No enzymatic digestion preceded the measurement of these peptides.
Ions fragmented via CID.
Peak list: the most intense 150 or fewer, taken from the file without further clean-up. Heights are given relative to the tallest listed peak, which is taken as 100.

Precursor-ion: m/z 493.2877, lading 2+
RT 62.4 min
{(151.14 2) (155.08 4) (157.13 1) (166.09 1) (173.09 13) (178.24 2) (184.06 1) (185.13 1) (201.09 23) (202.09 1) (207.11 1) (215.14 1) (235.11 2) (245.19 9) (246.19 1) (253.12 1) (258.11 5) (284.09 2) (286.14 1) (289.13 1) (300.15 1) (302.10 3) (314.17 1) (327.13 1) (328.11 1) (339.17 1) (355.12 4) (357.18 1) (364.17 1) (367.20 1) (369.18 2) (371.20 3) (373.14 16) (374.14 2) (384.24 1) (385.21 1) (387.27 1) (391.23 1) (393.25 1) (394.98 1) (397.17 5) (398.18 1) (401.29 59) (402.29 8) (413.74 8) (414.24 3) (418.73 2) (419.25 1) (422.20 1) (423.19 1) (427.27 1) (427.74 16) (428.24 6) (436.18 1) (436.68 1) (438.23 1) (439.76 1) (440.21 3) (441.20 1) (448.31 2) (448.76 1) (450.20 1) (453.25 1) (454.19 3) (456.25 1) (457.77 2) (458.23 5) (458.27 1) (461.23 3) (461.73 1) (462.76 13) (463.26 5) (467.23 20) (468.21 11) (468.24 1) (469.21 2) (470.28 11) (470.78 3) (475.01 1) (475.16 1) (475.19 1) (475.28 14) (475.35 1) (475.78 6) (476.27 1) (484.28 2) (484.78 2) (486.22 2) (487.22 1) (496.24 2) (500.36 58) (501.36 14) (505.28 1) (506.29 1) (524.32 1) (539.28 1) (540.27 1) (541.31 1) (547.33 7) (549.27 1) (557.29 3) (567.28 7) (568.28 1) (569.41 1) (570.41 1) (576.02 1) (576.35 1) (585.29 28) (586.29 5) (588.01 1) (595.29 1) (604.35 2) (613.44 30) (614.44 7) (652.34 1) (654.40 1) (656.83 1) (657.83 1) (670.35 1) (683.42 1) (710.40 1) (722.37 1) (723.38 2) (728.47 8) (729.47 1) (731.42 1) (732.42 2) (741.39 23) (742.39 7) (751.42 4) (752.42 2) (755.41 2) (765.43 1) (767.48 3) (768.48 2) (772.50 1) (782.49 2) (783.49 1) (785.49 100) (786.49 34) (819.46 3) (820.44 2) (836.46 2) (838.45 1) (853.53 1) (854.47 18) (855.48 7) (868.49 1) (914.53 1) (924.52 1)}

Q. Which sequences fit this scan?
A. AEGDLVRLL (0.99)

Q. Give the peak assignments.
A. 173.09 a2, 201.09 b2, 202.09 b2+i, 245.19 y2, 246.19 y2+i, 258.11 b3, 284.09 int(EGD-H2O), 286.14 int(GDL), 302.10 int(EGD), 355.12 b4-H2O, 371.20 b7²⁺, 373.14 b4, 374.14 b4+i, 384.24 y7-H2O²⁺, 385.21 int(GDLV), 393.25 y7²⁺, 401.29 y3, 402.29 y3+i, 418.73 b8-H2O²⁺, 427.74 b8²⁺, 428.24 b8²⁺+i, 448.76 y8-H2O²⁺, 457.77 y8²⁺, 458.23 a5, 458.27 y8²⁺+i, 468.21 b5-H2O, 469.21 b5-H2O+i, 484.28 precursor-H2O²⁺, 484.78 precursor-H2O²⁺+i, 486.22 b5, 487.22 b5+i, 500.36 y4, 501.36 y4+i, 557.29 a6, 567.28 b6-H2O, 568.28 b6-H2O+i, 585.29 b6, 586.29 b6+i, 613.44 y5, 614.44 y5+i, 723.38 b7-H2O, 728.47 y6, 729.47 y6+i, 741.39 b7, 742.39 b7+i, 767.48 y7-H2O, 768.48 y7-H2O+i, 785.49 y7, 786.49 y7+i, 836.46 b8-H2O, 854.47 b8, 855.48 b8+i, 914.53 y8

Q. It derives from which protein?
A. Neutrophil cytosol factor 4 (NCF4, Q15080), residues 290 to 298.

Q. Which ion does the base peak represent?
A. m/z 785.49 corresponds to y7, i.e. the last 7 residues (GDLVRLL), charge 1+.